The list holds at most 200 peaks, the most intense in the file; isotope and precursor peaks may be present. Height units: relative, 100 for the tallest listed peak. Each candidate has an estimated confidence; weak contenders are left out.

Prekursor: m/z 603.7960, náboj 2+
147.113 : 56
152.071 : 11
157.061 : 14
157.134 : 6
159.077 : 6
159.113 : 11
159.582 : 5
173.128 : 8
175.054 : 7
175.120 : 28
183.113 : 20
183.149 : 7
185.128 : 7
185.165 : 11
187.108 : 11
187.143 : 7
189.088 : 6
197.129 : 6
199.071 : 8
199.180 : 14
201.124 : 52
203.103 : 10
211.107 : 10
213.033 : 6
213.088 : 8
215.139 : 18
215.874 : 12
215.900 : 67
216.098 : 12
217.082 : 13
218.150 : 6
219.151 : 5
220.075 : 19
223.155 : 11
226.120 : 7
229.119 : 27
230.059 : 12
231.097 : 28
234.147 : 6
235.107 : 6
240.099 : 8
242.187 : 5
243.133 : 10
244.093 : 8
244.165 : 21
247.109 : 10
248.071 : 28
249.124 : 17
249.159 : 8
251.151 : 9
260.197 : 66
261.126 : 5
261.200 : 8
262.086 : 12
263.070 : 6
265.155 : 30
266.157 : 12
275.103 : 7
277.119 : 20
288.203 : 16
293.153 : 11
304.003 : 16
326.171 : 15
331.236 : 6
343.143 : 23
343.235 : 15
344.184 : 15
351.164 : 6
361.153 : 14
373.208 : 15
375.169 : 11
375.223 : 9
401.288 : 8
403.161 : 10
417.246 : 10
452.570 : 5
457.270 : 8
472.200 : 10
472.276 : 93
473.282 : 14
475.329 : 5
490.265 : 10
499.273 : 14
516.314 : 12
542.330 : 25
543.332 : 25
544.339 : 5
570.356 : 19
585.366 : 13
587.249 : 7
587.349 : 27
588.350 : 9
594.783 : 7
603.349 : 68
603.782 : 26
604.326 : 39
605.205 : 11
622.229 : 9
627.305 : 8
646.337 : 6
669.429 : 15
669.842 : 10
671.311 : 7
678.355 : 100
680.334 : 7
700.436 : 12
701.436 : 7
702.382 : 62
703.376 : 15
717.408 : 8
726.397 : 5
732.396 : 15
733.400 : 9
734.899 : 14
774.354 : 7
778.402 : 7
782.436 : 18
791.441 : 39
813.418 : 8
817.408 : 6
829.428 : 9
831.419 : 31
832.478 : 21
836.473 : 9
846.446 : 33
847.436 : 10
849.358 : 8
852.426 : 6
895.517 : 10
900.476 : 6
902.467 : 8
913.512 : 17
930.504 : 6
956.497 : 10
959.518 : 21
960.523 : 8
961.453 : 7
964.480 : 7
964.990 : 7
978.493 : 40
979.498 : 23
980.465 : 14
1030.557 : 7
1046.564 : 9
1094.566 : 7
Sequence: C(cam)SLNM(ox)IPDLK - 0.99
Error: -0.8 ppm; Intensity explained: 23%; Backbone bonds with an ion: 9 of 9; Taxon: Bos taurus; Measured neutral mass: 1205.577 Da
What each peak is: [(147.113, "y1+"), (220.075, "a2+"), (230.059, "b2-H2O+"), (242.187, "y2-H2O+"), (248.071, "b2+"), (260.197, "y2+"), (261.200, "y2+ M+1"), (326.171, "internal IPD"), (343.143, "b3-H2O+"), (361.153, "b3+"), (375.169, "internal LNM(ox)"), (375.223, "y3+"), (472.276, "y4+"), (473.282, "y4+ M+1"), (585.366, "y5+"), (594.783, "precursor-H2O++"), (622.229, "b5+"), (732.396, "y6+"), (733.400, "y6+ M+1"), (782.436, "y7-CH4SO+"), (829.428, "y7-NH3+"), (846.446, "y7+"), (959.518, "y8+"), (960.523, "y8+ M+1"), (1046.564, "y9+")]

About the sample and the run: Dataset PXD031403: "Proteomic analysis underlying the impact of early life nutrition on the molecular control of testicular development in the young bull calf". The sample is from Bos taurus. Experimental condition: material: testes parenchyma. The peptides come from proteins digested with trypsin. The measurements used Q Exactive as the mass spectrometer and HCD for fragmentation.